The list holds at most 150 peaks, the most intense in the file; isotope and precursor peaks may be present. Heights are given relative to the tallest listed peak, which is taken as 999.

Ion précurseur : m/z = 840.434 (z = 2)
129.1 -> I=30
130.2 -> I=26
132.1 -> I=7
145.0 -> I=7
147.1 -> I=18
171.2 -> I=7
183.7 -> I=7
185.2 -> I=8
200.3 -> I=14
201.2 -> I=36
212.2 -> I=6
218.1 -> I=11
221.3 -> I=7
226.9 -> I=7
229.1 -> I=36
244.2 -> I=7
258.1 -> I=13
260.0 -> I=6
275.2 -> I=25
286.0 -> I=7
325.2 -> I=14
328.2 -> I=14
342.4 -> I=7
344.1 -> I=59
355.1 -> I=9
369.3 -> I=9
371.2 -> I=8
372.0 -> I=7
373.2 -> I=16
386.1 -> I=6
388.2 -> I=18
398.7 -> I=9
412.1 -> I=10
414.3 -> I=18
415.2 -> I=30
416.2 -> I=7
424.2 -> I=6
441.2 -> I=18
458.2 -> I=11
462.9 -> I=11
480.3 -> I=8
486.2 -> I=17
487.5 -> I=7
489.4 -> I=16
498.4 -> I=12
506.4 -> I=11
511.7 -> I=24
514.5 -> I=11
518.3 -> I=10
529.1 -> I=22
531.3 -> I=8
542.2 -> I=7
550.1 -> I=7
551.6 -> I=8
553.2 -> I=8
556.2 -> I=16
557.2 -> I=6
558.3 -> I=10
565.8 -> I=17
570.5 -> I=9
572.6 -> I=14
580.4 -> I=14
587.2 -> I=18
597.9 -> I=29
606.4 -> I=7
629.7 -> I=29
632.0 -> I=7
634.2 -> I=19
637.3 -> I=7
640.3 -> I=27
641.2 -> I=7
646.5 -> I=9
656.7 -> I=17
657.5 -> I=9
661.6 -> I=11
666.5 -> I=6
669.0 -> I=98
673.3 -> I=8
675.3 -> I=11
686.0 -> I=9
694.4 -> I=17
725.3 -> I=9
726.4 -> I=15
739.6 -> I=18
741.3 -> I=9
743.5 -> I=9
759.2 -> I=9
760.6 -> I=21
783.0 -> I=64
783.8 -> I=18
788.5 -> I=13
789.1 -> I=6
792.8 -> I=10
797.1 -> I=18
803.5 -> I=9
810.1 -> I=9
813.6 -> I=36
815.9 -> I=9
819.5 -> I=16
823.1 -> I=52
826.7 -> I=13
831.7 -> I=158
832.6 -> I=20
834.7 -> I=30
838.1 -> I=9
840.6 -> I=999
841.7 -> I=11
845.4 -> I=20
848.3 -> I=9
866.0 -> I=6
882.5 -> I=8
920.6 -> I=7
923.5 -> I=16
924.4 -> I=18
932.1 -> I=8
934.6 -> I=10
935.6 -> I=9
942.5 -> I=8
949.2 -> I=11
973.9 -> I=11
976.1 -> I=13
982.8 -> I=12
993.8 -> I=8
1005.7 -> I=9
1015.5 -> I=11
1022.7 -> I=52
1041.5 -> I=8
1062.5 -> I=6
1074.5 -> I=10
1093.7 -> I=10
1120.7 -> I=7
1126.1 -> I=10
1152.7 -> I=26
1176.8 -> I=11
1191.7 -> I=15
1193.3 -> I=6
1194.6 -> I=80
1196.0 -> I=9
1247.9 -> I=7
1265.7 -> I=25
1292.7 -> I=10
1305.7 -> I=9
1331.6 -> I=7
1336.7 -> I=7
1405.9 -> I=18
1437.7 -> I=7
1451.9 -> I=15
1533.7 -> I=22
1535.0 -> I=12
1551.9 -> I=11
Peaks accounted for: y1 147.1; y2 218.1; y3 275.2; y4 388.2; y5 489.4; y7 760.6; y8 923.5; y9 1022.7; y9^2 511.7; y10 1093.7; y11 1194.6; y11^2 597.9; y12 1265.7; y13 1336.7; y13^2 669.0; y14 1451.9; y14^2 726.4; y15^2 783.0; b2 229.1; b3 344.1; b4 415.2; b5 486.2; b11 1191.7; b12 1292.7; b15 1533.7; y3-NH3 258.1; y7-NH3 743.5; b7-H2O 640.3; a5 458.2; precursor-H2O^2 831.7; b4 M+1 416.2; b7-H2O M+1 641.2
Candidate sequences:
- DLDAATAVYRDTLGAK (prob. 99%)
Molecular formula: C72H118N20O26
Protein: methylmalonyl-CoA epimerase (epm, Q84FV9)
Species: Methylorubrum extorquens
Neutral mass: 1678.853 Da
Residues whose order the peaks leave open: R10-D11

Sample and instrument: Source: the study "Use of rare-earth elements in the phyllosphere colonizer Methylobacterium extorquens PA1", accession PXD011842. Organism(s): Methylorubrum extorquens PA1. Sample details: strain: PA1; material: bacterial cells; setting: in planta (Arabidopsis thaliana phyllosphere). The proteins underwent trypsin digestion. Acquisition details: instrument Orbitrap Fusion, fragmentation HCD. Fragment tolerance: 0.5 m/z.